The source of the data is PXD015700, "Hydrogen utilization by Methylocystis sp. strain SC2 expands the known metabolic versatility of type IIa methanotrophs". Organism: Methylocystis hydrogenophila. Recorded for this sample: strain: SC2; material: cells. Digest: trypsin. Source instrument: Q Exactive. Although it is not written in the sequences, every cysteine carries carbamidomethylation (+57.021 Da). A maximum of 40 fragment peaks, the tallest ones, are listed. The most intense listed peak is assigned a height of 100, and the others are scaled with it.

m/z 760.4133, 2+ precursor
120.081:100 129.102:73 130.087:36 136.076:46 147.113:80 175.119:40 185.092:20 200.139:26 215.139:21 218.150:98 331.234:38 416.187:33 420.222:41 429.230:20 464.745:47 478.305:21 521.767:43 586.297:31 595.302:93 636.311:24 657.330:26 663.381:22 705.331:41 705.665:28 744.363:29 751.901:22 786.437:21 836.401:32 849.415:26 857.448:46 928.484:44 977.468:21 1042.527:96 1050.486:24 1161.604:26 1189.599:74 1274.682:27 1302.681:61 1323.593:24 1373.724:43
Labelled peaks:
mz,ion
120.081,Imm-F
129.102,y1-18
130.087,y1-17
147.113,y1
200.139,y2-18
218.150,y2
331.234,y3
416.187,b4
420.222,b9-18^2+
429.230,b9^2+
464.745,b10^2+
478.305,y4
521.767,b11^2+
586.297,b6
595.302,b12^2+
657.330,b7
663.381,y6
744.363,b8
751.901,precursor-17^2+
857.448,b9
928.484,b10
1042.527,b11
1161.604,a12
1189.599,b12
1274.682,a13
1302.681,b13
1373.724,b14
Match: SRGDAVASIANFLAK
Confidence: 99%
PTMs: none
Chemical formula: C66H110N20O21
Theoretical neutral mass: 1518.8154 Da
Precursor error: -2.2 ppm
Explained intensity: 78%
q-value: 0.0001
Measured neutral mass: 1518.812 Da